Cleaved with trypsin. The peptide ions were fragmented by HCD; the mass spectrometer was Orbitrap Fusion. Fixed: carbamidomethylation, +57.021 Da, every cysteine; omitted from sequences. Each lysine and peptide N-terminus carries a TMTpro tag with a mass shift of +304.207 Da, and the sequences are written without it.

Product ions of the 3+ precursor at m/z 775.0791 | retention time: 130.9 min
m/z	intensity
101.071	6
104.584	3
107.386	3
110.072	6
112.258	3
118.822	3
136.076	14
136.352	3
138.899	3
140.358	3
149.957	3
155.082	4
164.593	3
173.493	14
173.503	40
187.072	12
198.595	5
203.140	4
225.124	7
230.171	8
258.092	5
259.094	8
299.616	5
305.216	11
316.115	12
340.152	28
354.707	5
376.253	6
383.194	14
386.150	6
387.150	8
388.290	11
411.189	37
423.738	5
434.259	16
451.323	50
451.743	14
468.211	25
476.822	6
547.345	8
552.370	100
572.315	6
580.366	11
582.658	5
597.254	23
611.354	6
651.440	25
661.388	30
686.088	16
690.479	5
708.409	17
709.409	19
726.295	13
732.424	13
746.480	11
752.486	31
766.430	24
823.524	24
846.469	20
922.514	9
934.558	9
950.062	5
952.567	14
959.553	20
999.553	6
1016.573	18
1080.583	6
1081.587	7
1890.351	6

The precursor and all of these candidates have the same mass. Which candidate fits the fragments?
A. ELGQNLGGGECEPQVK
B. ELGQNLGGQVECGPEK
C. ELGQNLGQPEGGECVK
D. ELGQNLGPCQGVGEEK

D, which is ELGQNLGPCQGVGEEK.

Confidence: 99%
Fragment assignments:
  101.071 Q immonium
  305.216 whole tag
  316.115 int. GEE
  386.150 int. PCQ
  434.259 b1
  451.323 y1
  547.345 b2
  580.366 y2
  709.409 y3
  732.424 b4
  766.430 y4
  846.469 b5
  922.514 y6
  959.553 b6
  999.553 b7-NH3
  1016.573 b7